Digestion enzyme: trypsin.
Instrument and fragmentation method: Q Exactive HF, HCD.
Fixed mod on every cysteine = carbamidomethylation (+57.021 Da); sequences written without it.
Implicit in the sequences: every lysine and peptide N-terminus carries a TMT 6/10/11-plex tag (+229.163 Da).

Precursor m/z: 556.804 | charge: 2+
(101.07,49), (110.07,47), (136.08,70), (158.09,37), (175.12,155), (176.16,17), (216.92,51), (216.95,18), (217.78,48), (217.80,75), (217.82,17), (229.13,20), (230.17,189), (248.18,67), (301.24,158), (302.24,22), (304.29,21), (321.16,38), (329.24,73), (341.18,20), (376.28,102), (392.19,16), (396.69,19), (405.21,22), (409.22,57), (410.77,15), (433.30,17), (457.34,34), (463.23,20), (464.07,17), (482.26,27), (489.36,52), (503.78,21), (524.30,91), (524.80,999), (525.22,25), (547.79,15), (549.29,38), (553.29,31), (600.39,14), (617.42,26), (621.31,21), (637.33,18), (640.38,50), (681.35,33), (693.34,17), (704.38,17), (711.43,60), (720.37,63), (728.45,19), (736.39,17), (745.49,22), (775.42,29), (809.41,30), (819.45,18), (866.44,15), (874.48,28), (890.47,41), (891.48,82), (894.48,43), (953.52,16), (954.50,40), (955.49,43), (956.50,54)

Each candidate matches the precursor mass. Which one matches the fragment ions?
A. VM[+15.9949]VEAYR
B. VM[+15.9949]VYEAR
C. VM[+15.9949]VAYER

Option A. Match counts for b and y ions: 6 for A, 3 for B and 3 for C.

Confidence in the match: confident, 98%
Peak assignments: y1 at 175.12; y3 at 409.22; y5 at 637.33; b1 at 329.24; b4 at 704.38; b5 at 775.42; y1-NH3 at 158.09; y2-NH3 at 321.16; y3-NH3 at 392.19; y6-CH4SO at 720.37; b4-CH4SO at 640.38; b6-CH4SO at 874.48; a1 at 301.24; precursor-CH4SO^2 at 524.80; precursor-H2O^2 at 547.79; imm(Y) at 136.08; whole tag at 230.17